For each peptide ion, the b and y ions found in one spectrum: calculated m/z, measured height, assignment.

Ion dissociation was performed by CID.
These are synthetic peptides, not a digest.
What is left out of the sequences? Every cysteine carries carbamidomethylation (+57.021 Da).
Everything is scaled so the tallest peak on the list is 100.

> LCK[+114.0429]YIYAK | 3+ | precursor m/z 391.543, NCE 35
(147.113 4) y1+
(191.110 4) y3++
(218.150 7) y2+
(247.652 10) y4++
(258.634 13) b3++
(274.122 15) b2+
(329.184 5) y5++
(340.165 30) b4++
(381.213 100) y3+
(396.707 3) b5++
(450.253 34) y6++
(478.239 4) b6++
(494.297 66) y4+
(513.758 2) b7++
(516.260 5) b3+
(530.268 58) y7++
(657.361 8) y5+
(679.323 12) b4+
(792.407 2) b5+

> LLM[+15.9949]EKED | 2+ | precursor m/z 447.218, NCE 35
(134.045 2) y1+
(227.175 28) b2+
(263.087 2) y2+
(334.134 11) y5++
(374.211 9) b3+
(380.699 8) b6++
(390.676 21) y6++
(391.182 13) y3+
(503.253 3) b4+
(520.225 16) y4+
(631.348 4) b5+
(667.260 100) y5+
(760.391 9) b6+
(780.344 8) y6+

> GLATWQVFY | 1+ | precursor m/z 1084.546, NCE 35
(343.198 1) b4+
(529.277 4) b5+
(556.277 8) y4+
(657.336 7) b6+
(742.356 7) y5+
(756.404 55) b7+
(843.404 3) y6+
(903.472 100) b8+
(914.441 3) y7+

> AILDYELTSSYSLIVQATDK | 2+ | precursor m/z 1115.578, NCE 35
(363.187 7) y3+
(413.239 6) b4+
(434.225 17) y4+
(562.283 35) y5+
(569.311 3) y10++
(576.303 6) b5+
(612.827 2) y11++
(656.343 2) y12++
(661.352 75) y6+
(705.345 18) b6+
(706.867 6) y13++
(763.409 2) y14++
(774.436 61) y7+
(818.429 23) b7+
(827.930 14) y15++
(887.520 39) y8+
(909.462 5) y16++
(919.477 34) b8+
(966.975 7) y17++
(974.552 77) y9+
(1006.509 23) b9+
(1023.518 14) y18++
(1080.060 20) y19++
(1093.541 100) b10+
(1137.615 61) y10+
(1224.647 54) y11+
(1256.604 14) b11+
(1311.679 76) y12+
(1343.637 15) b12+
(1412.727 61) y13+
(1456.721 16) b13+
(1525.811 27) y14+
(1569.805 32) b14+
(1654.853 15) y15+
(1668.873 27) b15+
(1796.932 12) b16+
(1817.917 7) y16+
(1867.969 14) b17+
(1932.944 3) y17+
(1969.016 3) b18+

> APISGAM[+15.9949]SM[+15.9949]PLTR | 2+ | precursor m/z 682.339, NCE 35
(276.167 10) y2+
(282.181 13) b3+
(360.689 3) y6++
(369.213 13) b4+
(389.251 5) y3+
(426.235 17) b5+
(434.207 5) y7++
(469.725 8) y8++
(486.303 100) y4+
(497.272 15) b6+
(498.236 5) y9++
(541.752 27) y10++
(598.294 23) y11++
(633.339 37) y5+
(644.307 37) b7+
(646.820 50) y12++
(720.371 38) y6+
(731.339 13) b8+
(867.406 42) y7+
(878.375 43) b9+
(938.443 23) y8+
(975.427 8) b10+
(995.465 40) y9+
(1082.497 73) y10+
(1088.511 8) b11+
(1189.559 8) b12+
(1195.581 13) y11+

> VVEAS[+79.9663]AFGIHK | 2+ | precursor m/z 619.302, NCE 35
(199.144 5) b2+
(284.172 2) y2+
(328.187 3) b3+
(397.256 1) y3+
(399.224 1) b4+
(454.277 5) y4+
(455.713 1) y8++
(520.234 4) y9++
(569.768 100) y10++
(601.346 12) y5+
(672.383 3) y6+
(839.381 3) y7+
(910.418 3) y8+
(1039.461 3) y9+
(1091.492 2) b10+

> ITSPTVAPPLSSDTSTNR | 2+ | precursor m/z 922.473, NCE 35
(539.262 4) y10++
(578.289 2) y5+
(587.789 4) y11++
(599.340 4) b6+
(670.377 11) b7+
(771.892 20) y15++
(780.348 3) y7+
(815.408 15) y16++
(867.380 4) y8+
(977.567 3) b10+
(1077.517 3) y10+
(1174.570 100) y11+
(1245.607 38) y12+
(1344.675 2) y13+

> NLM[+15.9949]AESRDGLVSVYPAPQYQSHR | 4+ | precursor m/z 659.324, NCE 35
(200.109 2) y3++
(228.134 2) b2+
(375.170 4) b3+
(399.210 2) y3+
(416.204 2) y10+++
(446.207 2) b4+
(449.226 2) y11+++
(458.225 9) y7++
(467.208 3) b8++
(478.237 3) y12+++
(493.744 2) y8++
(495.719 7) b9++
(511.260 10) y13+++
(527.268 3) y4+
(542.270 30) y9++
(548.955 2) y14+++
(552.261 31) b10++
(567.962 2) y15+++
(575.249 4) b5+
(601.795 36) b11++
(606.304 5) y16+++
(623.802 43) y10++
(645.311 32) b12++
(673.336 15) y11++
(687.348 12) y18+++
(690.332 3) y5+
(694.846 5) b13++
(716.852 100) y12++
(730.363 11) y19+++
(754.042 36) y20+++
(766.386 48) y13++
(776.377 7) b14++
(803.053 76) y21+++
(818.390 3) y6+
(820.725 2) b22+++
(822.928 4) y14++
(824.904 2) b15++
(840.748 3) y22+++
(851.439 7) y15++
(860.422 5) b16++
(908.949 3) b17++
(915.443 7) y7+
(933.409 2) b8+
(972.978 1) b18++
(986.480 3) y8+
(990.431 4) b9+
(1083.533 5) y9+
(1103.515 7) b10+
(1202.583 1) b11+

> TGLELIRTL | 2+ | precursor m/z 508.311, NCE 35
(159.076 4) b2+
(233.150 24) y2+
(272.160 25) b3+
(372.734 2) y6++
(389.251 97) y3+
(392.240 11) b7++
(401.203 42) b4+
(429.276 32) y7++
(442.764 37) b8++
(457.787 2) y8++
(502.335 66) y4+
(514.287 16) b5+
(615.419 100) y5+
(627.371 49) b6+
(744.461 92) y6+
(783.472 46) b7+
(857.545 11) y7+
(884.520 14) b8+
(914.567 3) y8+

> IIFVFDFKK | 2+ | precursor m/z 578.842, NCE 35
(227.175 20) b2+
(275.208 3) y2+
(374.244 19) b3+
(392.224 1) y6++
(422.276 31) y3+
(465.758 66) y7++
(473.312 8) b4+
(505.789 5) b8++
(522.300 21) y8++
(537.303 23) y4+
(620.381 3) b5+
(684.372 33) y5+
(735.408 11) b6+
(783.440 25) y6+
(882.476 4) b7+
(930.508 100) y7+
(1010.571 5) b8+
(1043.592 1) y8+

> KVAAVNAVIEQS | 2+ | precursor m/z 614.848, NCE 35
(228.171 2) b2+
(234.108 12) y2+
(299.208 4) b3+
(327.700 8) b7++
(363.151 16) y3+
(370.245 7) b4+
(377.235 1) b8++
(433.777 5) b9++
(469.313 34) b5+
(476.235 26) y4+
(498.298 16) b10++
(562.327 100) b11++
(575.304 12) y5+
(583.356 14) b6+
(646.341 5) y6+
(654.393 17) b7+
(753.462 57) b8+
(760.384 20) y7+
(859.452 8) y8+
(866.546 73) b9+
(930.489 6) y9+
(995.588 36) b10+
(1001.526 3) y10+

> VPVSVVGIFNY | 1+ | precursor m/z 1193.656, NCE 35
(383.229 9) b4+
(443.193 5) y3+
(482.297 37) b5+
(556.277 3) y4+
(581.366 43) b6+
(613.298 10) y5+
(638.387 23) b7+
(712.366 46) y6+
(751.471 100) b8+
(811.435 9) y7+
(898.467 62) y8+
(997.535 2) y9+
(1012.583 78) b10+
(1094.588 6) y10+

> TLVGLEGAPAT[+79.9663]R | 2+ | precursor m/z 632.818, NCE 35
(215.139 15) b2+
(314.207 9) b3+
(356.133 3) y2+
(371.229 4) b4+
(391.166 2) y7++
(427.170 8) y3+
(476.218 13) y9++
(484.313 81) b5+
(524.223 84) y4+
(525.753 100) y10++
(582.295 5) y11++
(595.260 37) y5+
(613.356 47) b6+
(652.281 71) y6+
(670.377 6) b7+
(741.414 37) b8+
(781.324 31) y7+
(838.467 1) b9+
(894.408 7) y8+
(909.504 4) b10+
(951.430 44) y9+
(1050.498 10) y10+

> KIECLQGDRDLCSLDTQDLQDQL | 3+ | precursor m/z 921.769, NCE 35
(371.229 2) b3+
(375.187 5) y3+
(386.705 3) b6++
(415.215 2) b7++
(472.729 2) b8++
(503.246 5) y4+
(531.260 2) b4+
(550.779 7) b9++
(608.293 3) b10++
(616.330 6) y5+
(644.344 6) b5+
(664.835 20) b11++
(731.357 13) y6+
(744.850 43) b12++
(772.402 10) b6+
(788.366 11) b13++
(829.424 21) b7+
(844.908 100) b14++
(859.416 11) y7+
(902.422 40) b15++
(910.428 22) y15++
(944.451 15) b8+
(952.946 14) b16++
(960.463 13) y8+
(967.942 2) y16++
(996.452 5) y17++
(1016.975 30) b17++
(1060.482 10) y18++
(1074.488 38) b18++
(1075.490 28) y9+
(1117.024 3) y19++
(1131.031 88) b19++
(1188.574 5) y10+
(1195.060 92) b20++
(1197.039 5) y20++
(1215.579 3) b10+
(1252.573 59) b21++
(1261.560 5) y21++
(1275.606 10) y11+
(1316.603 13) b22++
(1318.102 5) y22++
(1328.663 3) b11+
(1435.637 5) y12+
(1548.721 1) y13+
(1663.748 1) y14+